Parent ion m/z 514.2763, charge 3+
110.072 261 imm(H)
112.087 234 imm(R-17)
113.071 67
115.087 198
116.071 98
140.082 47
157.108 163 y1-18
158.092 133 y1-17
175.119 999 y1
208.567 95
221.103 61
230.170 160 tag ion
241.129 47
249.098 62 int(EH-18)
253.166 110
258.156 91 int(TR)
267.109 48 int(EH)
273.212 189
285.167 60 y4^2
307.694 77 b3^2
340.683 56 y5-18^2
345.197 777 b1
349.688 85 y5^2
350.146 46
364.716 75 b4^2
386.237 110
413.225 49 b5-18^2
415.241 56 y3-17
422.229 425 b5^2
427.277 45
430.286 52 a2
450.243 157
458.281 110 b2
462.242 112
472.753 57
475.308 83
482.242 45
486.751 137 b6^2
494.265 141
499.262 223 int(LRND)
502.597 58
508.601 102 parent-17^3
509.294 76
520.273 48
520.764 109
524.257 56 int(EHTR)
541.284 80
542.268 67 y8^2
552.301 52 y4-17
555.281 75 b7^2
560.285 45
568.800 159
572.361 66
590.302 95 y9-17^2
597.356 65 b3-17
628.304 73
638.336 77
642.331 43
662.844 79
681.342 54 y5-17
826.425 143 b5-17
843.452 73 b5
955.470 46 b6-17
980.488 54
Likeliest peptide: (+229.16)-DLRNDEHTRR
P(correct): 99%
Elemental formula: C59[13C]4H106N23[15N]O21; Calculated mass: 1539.8069 Da; Mass error: +0.1 ppm; Intensity explained: 66%; Bonds covered: 8 of 9; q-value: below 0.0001; Protein's organism: Homo sapiens; Precursor neutral mass: 1539.807 Da

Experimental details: The specimen is from Homo sapiens. Sample conditions: run type: fraction series; material: cells; fraction: 2. The sample was digested using trypsin. Spectra were acquired by HCD fragmentation; the instrument was Q Exactive HF.